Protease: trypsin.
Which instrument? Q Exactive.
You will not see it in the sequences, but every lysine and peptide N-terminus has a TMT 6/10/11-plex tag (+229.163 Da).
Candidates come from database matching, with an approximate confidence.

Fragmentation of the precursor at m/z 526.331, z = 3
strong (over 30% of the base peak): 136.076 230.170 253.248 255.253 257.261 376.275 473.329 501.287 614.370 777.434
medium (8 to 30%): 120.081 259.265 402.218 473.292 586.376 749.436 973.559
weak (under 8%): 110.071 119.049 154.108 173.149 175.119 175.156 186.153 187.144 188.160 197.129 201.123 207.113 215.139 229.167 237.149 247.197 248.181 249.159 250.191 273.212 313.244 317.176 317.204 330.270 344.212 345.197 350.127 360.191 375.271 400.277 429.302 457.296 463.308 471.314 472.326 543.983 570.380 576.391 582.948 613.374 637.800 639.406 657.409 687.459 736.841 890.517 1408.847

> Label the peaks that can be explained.
376.275 y(1) +K, 473.329 y(2) +P, 687.459 y(4) +TI, 345.197 b(1) +D, 402.218 b(2) +G, 501.287 b(3) +V, 614.370 b(4) +L, 777.434 b(5) +Y, 890.517 b(6) +I, 973.559 b(7)-H2O, 317.204 a(1), 473.292 a(3), 586.376 a(4), 749.436 a(5), 187.144 internal IT-CO, 197.129 internal IT-H2O, 215.139 internal IT, 136.076 Imm-Y, 230.170 intact tag

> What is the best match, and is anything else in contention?
1) DGVLYITIPK - high

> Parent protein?
Small heat shock protein, chloroplastic (HSP21, P09886, Pisum sativum), residues 210 to 219 (shared; other genes: 5).